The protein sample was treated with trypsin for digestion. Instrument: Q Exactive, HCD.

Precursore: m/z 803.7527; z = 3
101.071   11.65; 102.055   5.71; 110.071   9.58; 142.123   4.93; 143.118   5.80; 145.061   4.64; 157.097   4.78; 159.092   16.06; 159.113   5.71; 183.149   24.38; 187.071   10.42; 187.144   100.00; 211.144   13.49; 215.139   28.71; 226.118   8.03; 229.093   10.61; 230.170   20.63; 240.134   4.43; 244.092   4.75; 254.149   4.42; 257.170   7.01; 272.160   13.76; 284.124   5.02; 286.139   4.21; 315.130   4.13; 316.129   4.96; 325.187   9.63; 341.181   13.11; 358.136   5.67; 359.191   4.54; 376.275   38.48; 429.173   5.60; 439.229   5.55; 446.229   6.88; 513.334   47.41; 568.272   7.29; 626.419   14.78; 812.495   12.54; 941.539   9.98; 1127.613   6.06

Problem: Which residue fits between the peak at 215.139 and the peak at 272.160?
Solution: gap=57.021; residue=glycine (G); residue mass=57.021

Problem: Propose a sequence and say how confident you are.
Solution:
* TLGSVGEPINNEAWEWLHK(tmt) (0.99)

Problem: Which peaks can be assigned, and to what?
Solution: 102.055 = immonium E, 110.071 = immonium H, 145.061 = int. GS, 157.097 = int. VG, 159.092 = immonium W, 183.149 = int. PI-28, 187.071 = int. GE, 187.144 = a2, 211.144 = int. PI, 215.139 = b2, 229.093 = int. NN, 230.170 = intact tag, 244.092 = int. NE, 254.149 = b3-18, 257.170 = y2(2+), 272.160 = b3, 284.124 = int. GEP, 286.139 = int. VGE, 315.130 = int. NEA, 316.129 = int. WE, 325.187 = int. PIN, 341.181 = b4-18, 358.136 = int. NNE, 359.191 = b4, 376.275 = y1, 429.173 = int. NNEA, 439.229 = int. PINN, 513.334 = y2, 568.272 = int. PINNE, 626.419 = y3, 812.495 = y4, 941.539 = y5, 1127.613 = y6

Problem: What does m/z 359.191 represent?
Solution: You are looking at b4 at m/z 359.191, which corresponds to the first 4 residues (TLGS), charge 1+.